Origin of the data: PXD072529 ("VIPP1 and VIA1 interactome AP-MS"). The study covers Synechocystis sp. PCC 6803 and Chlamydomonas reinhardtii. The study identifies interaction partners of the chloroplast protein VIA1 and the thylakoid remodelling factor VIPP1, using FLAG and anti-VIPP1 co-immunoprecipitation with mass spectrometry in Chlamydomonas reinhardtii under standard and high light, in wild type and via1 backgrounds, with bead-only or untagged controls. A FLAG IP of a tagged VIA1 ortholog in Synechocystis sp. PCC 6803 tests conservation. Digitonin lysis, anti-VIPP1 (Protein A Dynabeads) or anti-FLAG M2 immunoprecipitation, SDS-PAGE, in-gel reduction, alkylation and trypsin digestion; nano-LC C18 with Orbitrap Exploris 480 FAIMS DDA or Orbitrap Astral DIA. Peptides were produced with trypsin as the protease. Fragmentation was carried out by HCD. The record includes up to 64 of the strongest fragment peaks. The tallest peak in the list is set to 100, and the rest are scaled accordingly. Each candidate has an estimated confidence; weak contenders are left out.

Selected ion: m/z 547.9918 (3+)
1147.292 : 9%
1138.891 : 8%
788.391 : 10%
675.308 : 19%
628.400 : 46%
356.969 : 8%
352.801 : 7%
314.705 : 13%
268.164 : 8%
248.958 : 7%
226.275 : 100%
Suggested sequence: TAM(ox)AGVAGILIPGLLTK (confidence 60%); else another sequence or form (confidence 40%)
Neutral mass: 1640.954 Da
Fragment assignments: 628.400 -> y6, 314.705 -> y6++, 675.308 -> b8, 788.391 -> b9, 268.164 -> int(IPG)